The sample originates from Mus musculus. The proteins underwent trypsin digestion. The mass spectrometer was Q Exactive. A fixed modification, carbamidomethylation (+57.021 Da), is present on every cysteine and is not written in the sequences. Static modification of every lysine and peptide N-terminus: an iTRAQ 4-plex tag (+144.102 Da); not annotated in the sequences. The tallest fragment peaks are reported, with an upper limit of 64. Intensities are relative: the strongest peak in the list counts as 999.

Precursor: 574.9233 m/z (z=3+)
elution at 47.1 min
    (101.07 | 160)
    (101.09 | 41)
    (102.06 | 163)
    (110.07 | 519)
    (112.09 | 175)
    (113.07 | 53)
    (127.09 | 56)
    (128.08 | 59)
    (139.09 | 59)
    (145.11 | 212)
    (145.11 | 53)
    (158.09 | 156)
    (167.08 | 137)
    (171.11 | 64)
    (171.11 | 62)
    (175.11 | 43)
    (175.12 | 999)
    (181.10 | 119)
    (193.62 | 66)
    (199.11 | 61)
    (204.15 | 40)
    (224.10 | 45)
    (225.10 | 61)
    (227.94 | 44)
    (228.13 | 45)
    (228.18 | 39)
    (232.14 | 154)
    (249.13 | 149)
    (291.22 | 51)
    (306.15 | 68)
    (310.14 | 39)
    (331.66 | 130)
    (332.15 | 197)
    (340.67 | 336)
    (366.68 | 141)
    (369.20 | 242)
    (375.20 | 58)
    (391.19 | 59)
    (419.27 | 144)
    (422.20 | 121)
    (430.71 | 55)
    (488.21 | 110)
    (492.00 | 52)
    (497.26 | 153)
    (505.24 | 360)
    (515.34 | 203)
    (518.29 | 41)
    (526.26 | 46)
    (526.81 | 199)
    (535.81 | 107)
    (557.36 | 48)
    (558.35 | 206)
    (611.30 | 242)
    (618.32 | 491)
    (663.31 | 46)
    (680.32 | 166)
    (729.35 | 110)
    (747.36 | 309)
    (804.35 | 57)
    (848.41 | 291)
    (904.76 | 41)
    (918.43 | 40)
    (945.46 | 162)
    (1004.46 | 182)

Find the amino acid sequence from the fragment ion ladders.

Neutral precursor mass: 1721.748 Da, from m/z 574.9233 at charge 3+.

Beginning at water plus a proton (19.018), read the y ions from the C-terminus:
y1 175.12: +156.10 = R
y3 391.19: +216.07 = tentatively D + T, or E + S, order unknown
y4 505.24: +114.05 = N
y5 618.32: +113.08 = L/I
y6 747.36: +129.04 = E
y7 848.41: +101.05 = T
y8 945.46: +97.05 = P
Step from the last y ion to MH+: 777.30 = a gap (residues unknown)

The b series goes from the N-terminus, and its starting value is a proton (1.007):
b1 232.14: +231.13 = S with the terminal +144.10
b2 369.20: +137.06 = H
b3 497.26: +128.06 = Q
b4 611.30: +114.04 = N

Given the precursor mass, the b ion at 611.30 and the y ion at 945.46 break bonds that are 167.00 apart: S(+79.97)

Combined: SHQNS[+79.9663]PTELN(216.07 Da)R. These steps give only the mass of each gap. Leu and Ile weigh the same, so both are written L.

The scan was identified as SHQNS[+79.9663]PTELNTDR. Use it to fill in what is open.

The gap of 216.07 is TD, calculated 216.075.
The whole peptide comes to 1721.749 Da, against 1721.748 measured.

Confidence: high
Marked peaks: 101.07 (immonium Q), 102.06 (immonium E), 110.07 (immonium H), 112.09 (immonium R-NH3), 145.11 (cleaved tag), 158.09 (y1-NH3), 171.11 (internal-PT-CO), 175.12 (y1), 181.10 (internal-PT-H2O), 199.11 (internal-PT), 204.15 (a1), 228.13 (internal-LN), 232.14 (b1), 249.13 (b3++), 306.15 (b4++), 340.67 (b5-H3PO4++), 369.20 (b2), 391.19 (y3), 488.21 (y4-NH3), 497.26 (b3), 505.24 (y4), 611.30 (b4), 618.32 (y5), 680.32 (b5-H3PO4), 729.35 (y6-H2O), 747.36 (y6), 848.41 (y7), 945.46 (y8)